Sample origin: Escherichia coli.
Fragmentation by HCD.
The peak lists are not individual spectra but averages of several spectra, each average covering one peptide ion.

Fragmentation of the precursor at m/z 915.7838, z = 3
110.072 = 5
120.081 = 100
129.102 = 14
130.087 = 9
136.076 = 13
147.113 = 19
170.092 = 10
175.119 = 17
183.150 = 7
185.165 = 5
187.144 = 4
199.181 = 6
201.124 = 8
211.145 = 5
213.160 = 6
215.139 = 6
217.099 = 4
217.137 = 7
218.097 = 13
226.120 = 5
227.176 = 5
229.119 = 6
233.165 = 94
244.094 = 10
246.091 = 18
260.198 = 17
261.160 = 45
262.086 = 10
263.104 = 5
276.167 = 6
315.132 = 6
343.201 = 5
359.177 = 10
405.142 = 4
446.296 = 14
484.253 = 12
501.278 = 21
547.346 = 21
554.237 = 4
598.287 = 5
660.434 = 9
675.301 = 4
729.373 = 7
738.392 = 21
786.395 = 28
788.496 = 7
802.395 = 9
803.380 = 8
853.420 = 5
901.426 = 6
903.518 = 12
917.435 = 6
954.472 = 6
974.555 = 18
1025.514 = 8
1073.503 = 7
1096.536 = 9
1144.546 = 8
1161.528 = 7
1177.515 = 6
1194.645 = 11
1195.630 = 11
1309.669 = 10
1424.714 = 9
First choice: NMITG[+15.9949]AAQMDGAILVVAATDGPMPQTR (99%)
Modifications: oxidation on G5
Theoretical neutral mass: 2744.3296 Da
Bond coverage: 12 of 26
Order taken from the database: N1-M2, T4-Q8, M9-A12, I13-V16, A18-T19, P22-M23, P24-Q25
Peak assignments:
175.119 → y1
218.097 → a2
244.094 → internal DGA
246.091 → b2
276.167 → y2
343.201 → internal VAAT
359.177 → b3
484.253 → y4-NH3
501.278 → y4
729.373 → y6
786.395 → y7
803.380 → b8
901.426 → y8
1073.503 → y10
1144.546 → y11
1177.515 → b12